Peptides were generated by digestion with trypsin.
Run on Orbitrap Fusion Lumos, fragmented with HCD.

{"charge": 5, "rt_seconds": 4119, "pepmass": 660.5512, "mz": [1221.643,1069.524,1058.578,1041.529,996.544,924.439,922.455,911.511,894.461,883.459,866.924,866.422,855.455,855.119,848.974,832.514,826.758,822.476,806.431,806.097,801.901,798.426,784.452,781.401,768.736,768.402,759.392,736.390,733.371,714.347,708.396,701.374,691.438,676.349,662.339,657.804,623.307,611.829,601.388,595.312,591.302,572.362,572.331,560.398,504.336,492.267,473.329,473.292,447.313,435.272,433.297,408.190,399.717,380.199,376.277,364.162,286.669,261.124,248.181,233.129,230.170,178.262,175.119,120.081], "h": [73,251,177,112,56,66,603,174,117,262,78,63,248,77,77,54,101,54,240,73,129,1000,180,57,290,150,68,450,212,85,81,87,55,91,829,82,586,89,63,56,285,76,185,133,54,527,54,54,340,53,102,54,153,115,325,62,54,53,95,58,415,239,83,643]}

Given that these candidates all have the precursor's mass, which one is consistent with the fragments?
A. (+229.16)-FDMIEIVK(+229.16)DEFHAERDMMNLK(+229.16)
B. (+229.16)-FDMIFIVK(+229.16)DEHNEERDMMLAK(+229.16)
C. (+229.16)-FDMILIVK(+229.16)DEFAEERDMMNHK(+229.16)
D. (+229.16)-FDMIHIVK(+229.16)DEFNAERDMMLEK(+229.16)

Choice B ((+229.16)-FDMIFIVK(+229.16)DEHNEERDMMLAK(+229.16)). Matching the b and y ions to the spectrum gives 5 for A, 20 for B, 5 for C and 9 for D.

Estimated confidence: very high, 99%
Ion assignments: 120.081 F immonium | 230.170 tag ion | 376.277 y1+ | 447.313 y2+ | 492.267 b2+ | 560.398 y3+ | 572.362 internal-VK(+229.16)D | 595.312 a3+ | 611.829 y8++ | 623.307 b3+ | 676.349 y9++ | 691.438 y4+ | 708.396 a4+ | 733.371 y10++ | 736.390 b4+ | 768.402 y15+++ | 768.736 y15+++ isotope | 784.452 b9++ | 801.901 y11++ | 806.097 y16+++ | 822.476 y5+ | 848.974 b10++ | 855.119 y17+++ | 866.422 y12++ | 866.924 y12++ isotope | 883.459 b5+ | 996.544 b6+